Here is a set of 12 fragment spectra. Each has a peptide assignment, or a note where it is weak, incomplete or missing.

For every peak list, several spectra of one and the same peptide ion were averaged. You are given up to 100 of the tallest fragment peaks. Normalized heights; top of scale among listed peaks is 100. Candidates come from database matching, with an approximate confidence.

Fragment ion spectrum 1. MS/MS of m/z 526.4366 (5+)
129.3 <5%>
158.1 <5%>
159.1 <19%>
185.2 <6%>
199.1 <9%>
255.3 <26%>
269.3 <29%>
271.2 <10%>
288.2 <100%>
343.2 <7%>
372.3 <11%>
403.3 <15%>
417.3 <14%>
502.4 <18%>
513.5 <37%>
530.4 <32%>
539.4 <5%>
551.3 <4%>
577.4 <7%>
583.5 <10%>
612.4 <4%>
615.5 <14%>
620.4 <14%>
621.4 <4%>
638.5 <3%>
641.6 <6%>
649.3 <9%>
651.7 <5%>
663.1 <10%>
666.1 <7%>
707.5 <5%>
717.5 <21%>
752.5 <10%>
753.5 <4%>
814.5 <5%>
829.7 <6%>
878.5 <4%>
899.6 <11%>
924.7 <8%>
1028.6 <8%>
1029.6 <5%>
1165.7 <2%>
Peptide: RNEHM(+15.99)PEDMFC(+57.02)HEFHLVDLR - fairly high, 85%; RNEHMPEDM(+15.99)FC(+57.02)HEFHLVDLR - very low, 15%
The fragments leave the site open.
Mods: oxidation on M5 and carbamidomethylation on C11
Monoisotopic mass: 2627.1468 Da
Bond coverage: 13 of 19
Order taken from the database: R1-N2, E3-H4, E7-D8, M9-C11, L19-R20
Identified fragments for the leading candidate: 129.3: a1 | 158.1: y1-NH3 | 269.3: b4++ | 271.2: b2 | 288.2: y2 | 372.3: a3 | 403.3: y3 | 502.4: y4 | 513.5: b8++ | 583.5: y9++ | 615.5: y5 | 649.3: y15+++ | 752.5: y6 | 753.5: y6 13C | 899.6: y7 | 924.7: y14++ | 1028.6: y8 | 1029.6: y8 13C | 1165.7: y9

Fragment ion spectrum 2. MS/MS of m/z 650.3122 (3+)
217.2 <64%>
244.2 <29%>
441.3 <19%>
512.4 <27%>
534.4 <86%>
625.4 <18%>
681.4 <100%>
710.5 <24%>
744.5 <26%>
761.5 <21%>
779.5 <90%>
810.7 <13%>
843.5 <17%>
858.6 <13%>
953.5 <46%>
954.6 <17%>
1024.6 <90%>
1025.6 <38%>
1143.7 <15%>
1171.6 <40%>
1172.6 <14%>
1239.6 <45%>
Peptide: SQLMIHGADAFPFTEER - high, 99%
Mods: none
Monoisotopic mass: 1947.9149 Da
Bond coverage: 8 of 16
Order taken from the database: S1-L3, M4-H6, G7-D9, E15-R17
Identified fragments: 217.2: y3++ | 534.4: y4 | 681.4: y5 | 710.5: b6 | 761.5: y6-NH3 | 810.7: y14++ | 858.6: y15-H2O++ | 953.5: b9 | 954.6: b9 13C | 1024.6: b10 | 1025.6: b10 13C | 1143.7: a11 | 1171.6: b11 | 1172.6: b11 13C | 1239.6: y11

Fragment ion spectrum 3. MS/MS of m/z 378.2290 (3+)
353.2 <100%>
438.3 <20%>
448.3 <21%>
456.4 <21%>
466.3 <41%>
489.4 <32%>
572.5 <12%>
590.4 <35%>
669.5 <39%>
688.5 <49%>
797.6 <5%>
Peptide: VAFKPTATIGK - low, 60%
Identified fragments: 456.4: b9-H2O++ | 489.4: y5 | 572.5: y6-H2O | 590.4: y6 | 797.6: y8-H2O

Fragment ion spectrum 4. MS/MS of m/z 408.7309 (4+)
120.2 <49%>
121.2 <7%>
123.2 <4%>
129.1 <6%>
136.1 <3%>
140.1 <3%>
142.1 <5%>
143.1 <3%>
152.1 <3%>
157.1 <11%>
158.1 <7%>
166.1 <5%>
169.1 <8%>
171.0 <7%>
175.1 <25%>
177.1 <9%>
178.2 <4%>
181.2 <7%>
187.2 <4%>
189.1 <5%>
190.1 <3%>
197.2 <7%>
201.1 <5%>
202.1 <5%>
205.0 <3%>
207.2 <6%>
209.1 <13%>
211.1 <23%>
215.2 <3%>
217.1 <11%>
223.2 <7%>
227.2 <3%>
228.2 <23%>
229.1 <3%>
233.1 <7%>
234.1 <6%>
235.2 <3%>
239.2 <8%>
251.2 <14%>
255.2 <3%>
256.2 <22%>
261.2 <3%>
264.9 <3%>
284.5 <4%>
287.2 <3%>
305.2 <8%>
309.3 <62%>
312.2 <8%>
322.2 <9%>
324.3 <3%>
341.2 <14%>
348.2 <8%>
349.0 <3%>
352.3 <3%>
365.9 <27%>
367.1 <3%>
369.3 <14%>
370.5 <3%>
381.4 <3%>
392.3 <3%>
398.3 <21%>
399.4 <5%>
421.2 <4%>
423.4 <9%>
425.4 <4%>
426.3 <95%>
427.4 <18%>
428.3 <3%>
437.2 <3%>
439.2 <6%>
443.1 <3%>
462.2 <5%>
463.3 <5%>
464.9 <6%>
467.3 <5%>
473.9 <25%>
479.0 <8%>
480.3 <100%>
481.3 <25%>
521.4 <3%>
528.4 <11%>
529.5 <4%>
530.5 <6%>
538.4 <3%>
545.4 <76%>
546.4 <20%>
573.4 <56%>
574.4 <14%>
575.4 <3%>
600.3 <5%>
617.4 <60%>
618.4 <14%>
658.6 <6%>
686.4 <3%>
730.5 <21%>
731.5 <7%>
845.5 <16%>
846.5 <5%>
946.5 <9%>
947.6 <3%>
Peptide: RVLGFLTDLHASFR - high, 99%
Mods: none
Monoisotopic mass: 1630.8944 Da
Bond coverage: 11 of 13
Order taken from the database: R1-V2, A11-S12
Identified fragments: 120.2: imm F | 157.1: y1-H2O | 175.1: y1 | 228.2: a2 | 239.2: b2-NH3 | 256.2: b2 | 305.2: y2-NH3 | 309.3: y5++ | 322.2: y2 | 341.2: a3 | 352.3: b3-NH3 | 365.9: y6++ | 369.3: b3 | 398.3: a4 | 423.4: y7++ | 426.3: b4 | 427.4: b4 13C | 462.2: y4-H2O | 473.9: y8++ | 480.3: y4 | 481.3: y4 13C | 545.4: a5 | 573.4: b5 | 574.4: b5 13C | 600.3: y5-NH3 | 617.4: y5 | 618.4: y5 13C | 686.4: b6 | 730.5: y6 | 731.5: y6 13C | 845.5: y7 | 846.5: y7 13C | 946.5: y8 | 947.6: y8 13C

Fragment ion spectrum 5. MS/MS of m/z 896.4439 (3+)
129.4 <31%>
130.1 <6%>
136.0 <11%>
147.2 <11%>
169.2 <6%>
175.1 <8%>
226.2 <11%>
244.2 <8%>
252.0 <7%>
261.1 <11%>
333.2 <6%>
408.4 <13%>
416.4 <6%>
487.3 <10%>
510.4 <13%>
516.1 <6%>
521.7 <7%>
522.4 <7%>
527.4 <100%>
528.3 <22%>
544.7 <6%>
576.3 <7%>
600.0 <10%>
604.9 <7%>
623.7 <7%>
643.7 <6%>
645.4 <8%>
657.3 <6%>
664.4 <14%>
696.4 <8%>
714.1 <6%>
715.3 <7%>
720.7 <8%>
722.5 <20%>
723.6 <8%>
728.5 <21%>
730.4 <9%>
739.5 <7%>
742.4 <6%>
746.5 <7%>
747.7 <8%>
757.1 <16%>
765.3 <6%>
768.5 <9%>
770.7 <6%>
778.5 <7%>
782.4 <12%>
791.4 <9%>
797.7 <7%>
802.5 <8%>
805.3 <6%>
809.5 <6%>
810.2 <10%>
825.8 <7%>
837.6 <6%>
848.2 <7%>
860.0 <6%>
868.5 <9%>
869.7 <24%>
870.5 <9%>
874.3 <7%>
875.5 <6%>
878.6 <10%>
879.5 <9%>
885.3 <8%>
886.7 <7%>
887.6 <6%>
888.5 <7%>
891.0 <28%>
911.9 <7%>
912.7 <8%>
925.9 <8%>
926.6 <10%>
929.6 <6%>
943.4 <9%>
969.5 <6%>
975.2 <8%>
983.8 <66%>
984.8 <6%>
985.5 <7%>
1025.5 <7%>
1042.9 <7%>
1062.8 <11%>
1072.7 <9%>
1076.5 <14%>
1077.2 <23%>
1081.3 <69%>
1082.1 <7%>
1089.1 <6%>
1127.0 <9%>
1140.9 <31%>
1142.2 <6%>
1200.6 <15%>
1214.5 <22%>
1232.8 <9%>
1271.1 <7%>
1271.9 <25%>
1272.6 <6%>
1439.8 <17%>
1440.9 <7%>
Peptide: RVVGDPFRDGVEQGPQIDGEQFNK - high, 99%
Mods: none
Monoisotopic mass: 2686.3099 Da
Bond coverage: 13 of 23
Order taken from the database: R1-D5, P6-V11, P15-Q16
Identified fragments: 147.2: y1 | 244.2: y2-NH3 | 261.1: y2 | 333.2: y5++ | 408.4: y3 | 510.4: b5-NH3 | 527.4: b5 | 528.3: b5 13C | 600.0: b11++ | 664.4: b12++ | 722.5: y6 | 723.6: y6 13C | 728.5: b13++ | 757.1: b14++ | 837.6: y7 | 869.7: b16++ | 925.9: b17++ | 983.8: b18++ | 1025.5: b9-NH3 | 1076.5: b20++ | 1081.3: y19++ | 1140.9: b21++ | 1214.5: b22++ | 1232.8: y11 | 1271.1: b23++

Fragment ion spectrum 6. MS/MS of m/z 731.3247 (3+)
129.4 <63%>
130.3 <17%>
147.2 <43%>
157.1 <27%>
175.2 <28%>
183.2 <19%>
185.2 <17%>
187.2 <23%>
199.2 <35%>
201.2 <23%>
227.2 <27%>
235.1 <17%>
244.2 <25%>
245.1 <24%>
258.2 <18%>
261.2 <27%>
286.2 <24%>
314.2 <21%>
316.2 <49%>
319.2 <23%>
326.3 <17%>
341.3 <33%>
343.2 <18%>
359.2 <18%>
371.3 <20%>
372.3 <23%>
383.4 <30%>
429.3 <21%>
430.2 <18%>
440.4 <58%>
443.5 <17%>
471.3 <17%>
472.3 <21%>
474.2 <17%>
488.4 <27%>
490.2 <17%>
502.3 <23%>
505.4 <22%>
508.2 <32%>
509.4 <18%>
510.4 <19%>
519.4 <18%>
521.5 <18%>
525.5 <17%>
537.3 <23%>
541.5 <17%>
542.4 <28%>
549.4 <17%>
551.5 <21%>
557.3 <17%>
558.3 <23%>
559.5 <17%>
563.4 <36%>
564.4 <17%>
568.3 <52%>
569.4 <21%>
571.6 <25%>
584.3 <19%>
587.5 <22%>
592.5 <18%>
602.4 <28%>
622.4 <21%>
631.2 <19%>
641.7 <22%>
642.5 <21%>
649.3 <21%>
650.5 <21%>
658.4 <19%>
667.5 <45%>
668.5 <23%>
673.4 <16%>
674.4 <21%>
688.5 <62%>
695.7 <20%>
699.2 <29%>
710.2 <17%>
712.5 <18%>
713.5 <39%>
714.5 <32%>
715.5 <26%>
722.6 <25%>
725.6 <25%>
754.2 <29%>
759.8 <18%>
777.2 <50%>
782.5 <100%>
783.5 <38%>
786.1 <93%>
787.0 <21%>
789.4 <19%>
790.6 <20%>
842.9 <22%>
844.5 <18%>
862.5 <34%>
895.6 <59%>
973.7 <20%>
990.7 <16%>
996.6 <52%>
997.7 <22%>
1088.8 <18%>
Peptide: SSEGM(+15.99)NPENSM(+15.99)TLDVQGHVK - high, 99%
Mods: oxidation on M5 and oxidation on M11
Monoisotopic mass: 2190.9521 Da
Bond coverage: 12 of 19
Order taken from the database: E3-M5, P7-S10, H18-V19
Identified fragments: 147.2: y1 | 157.1: b2-H2O | 175.2: b2 | 286.2: b3-H2O | 343.2: b4-H2O | 383.4: y3 | 440.4: y4 | 490.2: b5-H2O | 508.2: b5 | 525.5: b10++ | 568.3: y5 | 569.4: y5 13C | 622.4: b6 | 649.3: b12++ | 667.5: y6 | 668.5: y6 13C | 782.5: y7 | 783.5: y7 13C | 786.1: y14++ | 842.9: y15++ | 895.6: y8 | 996.6: y9 | 997.7: y9 13C

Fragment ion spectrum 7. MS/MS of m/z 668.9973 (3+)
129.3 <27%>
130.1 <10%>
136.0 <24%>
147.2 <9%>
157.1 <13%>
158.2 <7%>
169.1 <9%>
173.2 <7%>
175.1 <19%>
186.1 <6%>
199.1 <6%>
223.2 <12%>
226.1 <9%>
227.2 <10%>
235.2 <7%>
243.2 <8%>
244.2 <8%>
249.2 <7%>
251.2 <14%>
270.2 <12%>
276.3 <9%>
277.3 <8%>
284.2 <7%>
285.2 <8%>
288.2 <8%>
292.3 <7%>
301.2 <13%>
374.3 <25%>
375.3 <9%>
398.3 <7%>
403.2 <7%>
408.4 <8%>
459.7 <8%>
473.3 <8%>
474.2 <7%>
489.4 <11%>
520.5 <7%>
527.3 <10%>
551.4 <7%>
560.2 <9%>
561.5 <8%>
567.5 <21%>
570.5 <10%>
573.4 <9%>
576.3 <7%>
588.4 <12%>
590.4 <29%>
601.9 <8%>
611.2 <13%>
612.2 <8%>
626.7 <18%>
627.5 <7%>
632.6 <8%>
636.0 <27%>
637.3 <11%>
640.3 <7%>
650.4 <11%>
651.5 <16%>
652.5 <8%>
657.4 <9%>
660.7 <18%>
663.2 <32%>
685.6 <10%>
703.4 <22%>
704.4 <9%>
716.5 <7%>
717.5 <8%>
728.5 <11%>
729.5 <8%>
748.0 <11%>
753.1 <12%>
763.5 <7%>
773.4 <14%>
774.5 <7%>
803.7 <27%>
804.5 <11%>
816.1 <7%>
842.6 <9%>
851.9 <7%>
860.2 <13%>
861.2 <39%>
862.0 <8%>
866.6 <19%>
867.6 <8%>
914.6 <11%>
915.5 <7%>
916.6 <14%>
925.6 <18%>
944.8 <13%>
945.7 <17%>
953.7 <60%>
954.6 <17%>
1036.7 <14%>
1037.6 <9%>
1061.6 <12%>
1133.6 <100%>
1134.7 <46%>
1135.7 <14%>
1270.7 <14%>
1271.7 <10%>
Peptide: VGQDTAYHPGLYLTDAQR - high, 99%
Mods: none
Monoisotopic mass: 2003.9701 Da
Bond coverage: 13 of 17
Order taken from the database: G2-Q3, A6-Y7, G10-L11, A16-Q17
Identified fragments: 136.0: imm Y | 157.1: b2 or y1-H2O | 175.1: y1 | 285.2: b3 or y2-H2O | 374.3: y3 | 375.3: y3 13C | 489.4: y4 | 567.5: y10++ | 570.5: b11++ | 590.4: y5 | 636.0: y11++ | 663.2: parent-H2O+++ | 703.4: y6 | 704.4: y6 13C | 753.1: y13++ | 803.7: y14++ | 861.2: y15++ | 866.6: y7 | 867.6: y7 13C | 953.7: y17++ | 1036.7: y9 | 1037.6: y9 13C | 1133.6: y10 | 1134.7: y10 13C | 1270.7: y11 | 1271.7: y11 13C

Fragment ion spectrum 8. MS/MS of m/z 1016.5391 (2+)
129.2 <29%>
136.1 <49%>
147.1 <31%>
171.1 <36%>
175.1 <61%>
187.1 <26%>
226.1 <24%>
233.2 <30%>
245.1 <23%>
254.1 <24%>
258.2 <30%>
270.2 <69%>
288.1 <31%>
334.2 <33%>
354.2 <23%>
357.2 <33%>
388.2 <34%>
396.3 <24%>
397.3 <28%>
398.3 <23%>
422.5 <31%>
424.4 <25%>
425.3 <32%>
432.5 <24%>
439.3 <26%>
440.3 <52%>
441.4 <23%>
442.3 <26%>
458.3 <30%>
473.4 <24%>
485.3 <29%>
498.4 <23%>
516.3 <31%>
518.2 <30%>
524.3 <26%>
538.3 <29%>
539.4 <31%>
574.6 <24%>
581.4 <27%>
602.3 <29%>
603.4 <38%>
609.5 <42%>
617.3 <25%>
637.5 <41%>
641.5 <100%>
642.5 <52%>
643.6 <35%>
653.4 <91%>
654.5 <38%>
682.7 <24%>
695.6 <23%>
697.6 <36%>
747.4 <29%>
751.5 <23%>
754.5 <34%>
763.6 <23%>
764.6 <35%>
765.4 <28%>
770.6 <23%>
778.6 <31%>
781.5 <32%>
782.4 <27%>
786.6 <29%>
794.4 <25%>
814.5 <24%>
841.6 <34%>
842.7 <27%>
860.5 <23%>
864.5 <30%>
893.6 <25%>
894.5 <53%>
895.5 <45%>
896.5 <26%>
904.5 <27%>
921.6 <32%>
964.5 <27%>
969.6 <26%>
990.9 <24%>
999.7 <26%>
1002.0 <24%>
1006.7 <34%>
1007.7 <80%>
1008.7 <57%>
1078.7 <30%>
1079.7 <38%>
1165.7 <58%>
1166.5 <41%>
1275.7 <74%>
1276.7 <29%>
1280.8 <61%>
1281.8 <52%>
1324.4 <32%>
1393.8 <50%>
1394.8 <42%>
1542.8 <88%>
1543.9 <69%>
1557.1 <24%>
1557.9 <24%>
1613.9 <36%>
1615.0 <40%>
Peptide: STVSTYLDSAILQHQLQK - high, 99%
Mods: none
Monoisotopic mass: 2031.0637 Da
Bond coverage: 11 of 17
Order taken from the database: S1-V3, S4-Y6, A10-I11, L16-Q17
Identified fragments: 129.2: y1-H2O | 136.1: imm Y | 147.1: y1 | 171.1: b2-H2O | 258.2: y2-NH3 | 270.2: b3-H2O | 288.1: b3 | 357.2: b4-H2O | 388.2: y3 | 458.3: b5-H2O | 498.4: y4-H2O | 516.3: y4 | 574.6: y10-H2O++ | 653.4: y5 | 654.5: y5 13C | 697.6: y12++ | 781.5: y6 | 894.5: y7 | 1078.7: y9 | 1165.7: y10 | 1166.5: y10 13C | 1280.8: y11 | 1281.8: y11 13C | 1393.8: y12 | 1394.8: y12 13C

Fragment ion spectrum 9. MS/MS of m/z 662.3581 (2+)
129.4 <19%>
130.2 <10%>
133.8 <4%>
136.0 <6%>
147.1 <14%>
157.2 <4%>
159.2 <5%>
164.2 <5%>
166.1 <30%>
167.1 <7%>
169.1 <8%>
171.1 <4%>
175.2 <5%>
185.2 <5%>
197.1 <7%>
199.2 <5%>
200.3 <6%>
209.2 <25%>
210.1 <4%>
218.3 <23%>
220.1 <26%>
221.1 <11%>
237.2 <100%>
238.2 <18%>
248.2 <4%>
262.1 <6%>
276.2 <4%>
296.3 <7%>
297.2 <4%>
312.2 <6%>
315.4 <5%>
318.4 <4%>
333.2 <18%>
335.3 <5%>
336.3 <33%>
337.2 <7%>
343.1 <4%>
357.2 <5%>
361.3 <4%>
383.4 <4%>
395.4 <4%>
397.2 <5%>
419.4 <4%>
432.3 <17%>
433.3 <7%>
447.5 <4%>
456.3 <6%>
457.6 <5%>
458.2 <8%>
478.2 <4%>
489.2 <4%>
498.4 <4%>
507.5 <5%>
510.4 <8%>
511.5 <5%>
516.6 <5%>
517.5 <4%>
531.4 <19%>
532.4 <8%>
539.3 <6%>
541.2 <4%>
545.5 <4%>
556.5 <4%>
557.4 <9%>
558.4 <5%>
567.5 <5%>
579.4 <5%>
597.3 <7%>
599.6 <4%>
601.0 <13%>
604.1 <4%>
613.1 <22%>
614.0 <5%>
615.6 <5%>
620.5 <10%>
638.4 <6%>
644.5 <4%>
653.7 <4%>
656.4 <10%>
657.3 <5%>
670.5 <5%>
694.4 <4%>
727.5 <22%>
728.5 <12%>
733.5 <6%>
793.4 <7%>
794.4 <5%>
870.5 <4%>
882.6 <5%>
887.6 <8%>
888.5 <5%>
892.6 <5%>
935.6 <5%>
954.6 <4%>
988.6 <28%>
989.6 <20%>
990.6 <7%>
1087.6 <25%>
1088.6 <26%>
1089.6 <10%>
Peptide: VHVTC(+57.02)PVVVDAK - high, 99%
Mods: carbamidomethylation on C5
Monoisotopic mass: 1322.7017 Da
Bond coverage: 11 of 11
Order taken from the database: none
Identified fragments: 147.1: y1 | 209.2: a2 | 218.3: y2 | 220.1: b2-NH3 | 237.2: b2 | 333.2: y3 | 336.3: b3 | 432.3: y4 | 433.3: y4 13C | 531.4: y5 | 532.4: y5 13C | 579.4: b5-H2O | 597.3: b5 | 613.1: y11++ | 694.4: b6 | 727.5: y7 | 728.5: y7 13C | 793.4: b7 | 870.5: y8-NH3 | 887.6: y8 | 888.5: y8 13C | 892.6: b8 | 988.6: y9 | 989.6: y9 13C | 1087.6: y10 | 1088.6: b10-H2O | 1089.6: b10-H2O 13C

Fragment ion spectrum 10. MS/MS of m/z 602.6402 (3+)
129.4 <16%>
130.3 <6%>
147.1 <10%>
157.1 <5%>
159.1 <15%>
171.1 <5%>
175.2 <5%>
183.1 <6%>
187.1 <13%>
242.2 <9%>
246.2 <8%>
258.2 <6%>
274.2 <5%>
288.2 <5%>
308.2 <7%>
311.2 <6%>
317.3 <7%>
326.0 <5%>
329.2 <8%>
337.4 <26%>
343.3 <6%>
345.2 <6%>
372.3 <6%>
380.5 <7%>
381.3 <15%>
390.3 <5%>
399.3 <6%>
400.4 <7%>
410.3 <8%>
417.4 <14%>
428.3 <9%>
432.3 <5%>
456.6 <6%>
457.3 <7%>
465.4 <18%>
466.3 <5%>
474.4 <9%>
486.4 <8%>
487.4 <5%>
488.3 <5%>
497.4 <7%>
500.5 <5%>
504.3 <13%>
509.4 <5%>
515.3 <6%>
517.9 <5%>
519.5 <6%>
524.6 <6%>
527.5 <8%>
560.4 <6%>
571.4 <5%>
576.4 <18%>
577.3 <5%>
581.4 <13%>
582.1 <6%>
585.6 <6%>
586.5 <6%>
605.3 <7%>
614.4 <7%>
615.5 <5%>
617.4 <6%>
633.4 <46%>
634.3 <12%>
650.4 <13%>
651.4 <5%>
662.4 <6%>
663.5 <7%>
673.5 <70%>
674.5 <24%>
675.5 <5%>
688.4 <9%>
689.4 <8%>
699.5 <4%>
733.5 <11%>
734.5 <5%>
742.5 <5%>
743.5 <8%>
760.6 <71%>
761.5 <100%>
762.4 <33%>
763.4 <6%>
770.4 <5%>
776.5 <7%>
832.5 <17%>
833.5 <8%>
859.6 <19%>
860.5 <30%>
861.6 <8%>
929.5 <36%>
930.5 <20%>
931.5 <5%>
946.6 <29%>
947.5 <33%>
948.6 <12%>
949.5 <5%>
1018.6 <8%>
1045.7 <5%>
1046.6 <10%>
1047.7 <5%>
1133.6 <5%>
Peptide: RMESEQVSVSPGSSVVK - high, 99%
Mods: none
Monoisotopic mass: 1804.8989 Da
Bond coverage: 14 of 16
Order taken from the database: R1-M2, S14-V15
Identified fragments: 147.1: y1 | 246.2: y2 | 288.2: b2 | 337.4: y7++ | 399.3: b3-H2O | 417.4: b3 | 432.3: y4 | 504.3: b4 | 519.5: y5 | 576.4: y6 | 577.3: y6 13C | 633.4: b5 | 634.3: b5 13C | 673.5: y7 | 674.5: y7 13C | 742.5: y8-H2O | 760.6: y8 | 761.5: b6 | 762.4: b6 13C | 832.5: a7 | 859.6: y9 | 860.5: b7 | 861.6: b7 13C | 929.5: b8-H2O | 930.5: b8-H2O 13C | 946.6: y10 | 947.5: b8 | 948.6: b8 13C | 1045.7: y11 | 1046.6: b9 | 1047.7: b9 13C | 1133.6: b10

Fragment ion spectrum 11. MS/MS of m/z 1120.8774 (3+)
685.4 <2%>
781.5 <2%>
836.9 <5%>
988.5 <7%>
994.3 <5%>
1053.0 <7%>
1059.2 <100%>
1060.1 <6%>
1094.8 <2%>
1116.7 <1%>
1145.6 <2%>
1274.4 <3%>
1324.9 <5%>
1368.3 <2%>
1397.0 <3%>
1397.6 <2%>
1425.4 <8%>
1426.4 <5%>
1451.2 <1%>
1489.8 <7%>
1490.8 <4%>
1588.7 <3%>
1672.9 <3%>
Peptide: SVPVEGGSTASTTEADKAPTTEEKPSEAVVEEK - fairly high, 90%
Mods: none
Monoisotopic mass: 3359.6104 Da
Bond coverage: 7 of 32
Order taken from the database: S1-E5, A10-A18, P19-E22, E23-K33
Identified fragments: 836.9: y15++ | 1059.2: b22++ | 1274.4: y24++ | 1324.9: y25++ | 1368.3: y26++ | 1397.0: y27++ | 1425.4: y28++ | 1672.9: y15

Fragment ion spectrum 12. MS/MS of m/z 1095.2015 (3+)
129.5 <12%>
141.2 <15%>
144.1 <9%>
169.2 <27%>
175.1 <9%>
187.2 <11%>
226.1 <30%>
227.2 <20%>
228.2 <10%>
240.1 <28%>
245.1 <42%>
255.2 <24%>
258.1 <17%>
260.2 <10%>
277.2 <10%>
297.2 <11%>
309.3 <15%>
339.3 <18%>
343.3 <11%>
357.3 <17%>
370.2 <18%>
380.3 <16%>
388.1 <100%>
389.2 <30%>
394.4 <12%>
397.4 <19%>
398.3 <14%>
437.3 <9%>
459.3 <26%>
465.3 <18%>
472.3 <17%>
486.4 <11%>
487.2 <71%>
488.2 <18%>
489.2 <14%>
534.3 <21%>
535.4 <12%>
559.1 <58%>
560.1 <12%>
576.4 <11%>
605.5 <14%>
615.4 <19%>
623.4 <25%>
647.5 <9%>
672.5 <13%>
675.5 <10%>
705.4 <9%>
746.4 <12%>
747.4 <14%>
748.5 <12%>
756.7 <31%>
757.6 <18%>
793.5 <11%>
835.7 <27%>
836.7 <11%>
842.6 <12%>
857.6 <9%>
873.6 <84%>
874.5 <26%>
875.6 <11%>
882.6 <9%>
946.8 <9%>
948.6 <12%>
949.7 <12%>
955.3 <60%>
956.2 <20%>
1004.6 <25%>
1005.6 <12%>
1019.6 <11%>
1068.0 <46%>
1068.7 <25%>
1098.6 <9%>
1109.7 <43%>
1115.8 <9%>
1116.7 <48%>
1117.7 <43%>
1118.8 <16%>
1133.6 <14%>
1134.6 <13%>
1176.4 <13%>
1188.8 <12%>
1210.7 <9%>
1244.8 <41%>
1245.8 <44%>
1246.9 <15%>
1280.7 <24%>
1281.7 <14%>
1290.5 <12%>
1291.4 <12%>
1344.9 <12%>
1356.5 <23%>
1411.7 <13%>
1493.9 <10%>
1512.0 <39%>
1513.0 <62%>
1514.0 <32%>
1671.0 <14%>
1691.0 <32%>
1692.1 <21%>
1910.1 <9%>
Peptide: TEDVQMNDSEPQ(+0.98)PAASAPAVGAPALSTLHHLK - low, 55%; TEDVQMN(+0.98)DSEPQPAASAPAVGAPALSTLHHLK - very low, 30%; TEDVQ(+0.98)MNDSEPQPAASAPAVGAPALSTLHHLK - very low, 15%
The fragments leave the site open.
Identified fragments for the leading candidate: 260.2: y2 | 380.3: y3-NH3 | 397.4: y3 | 534.3: y4 | 559.1: y10++ | 647.5: y5 | 672.5: y13++ | 756.7: y15++ | 835.7: y7 or y17++ | 842.6: b16-H2O++ | 948.6: y8 | 955.3: y20++ | 1019.6: y9 or y21++ | 1068.0: y22++ | 1098.6: y10-H2O | 1116.7: y10 | 1176.4: y24++ | 1244.8: y12 | 1356.5: y27++ | 1493.9: y15-H2O | 1512.0: y15 | 1513.0: b30++

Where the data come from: Taxonomy: Zea mays. The method of fragmentation was HCD. Fragments were measured at unit resolution, so match them within 0.5 m/z.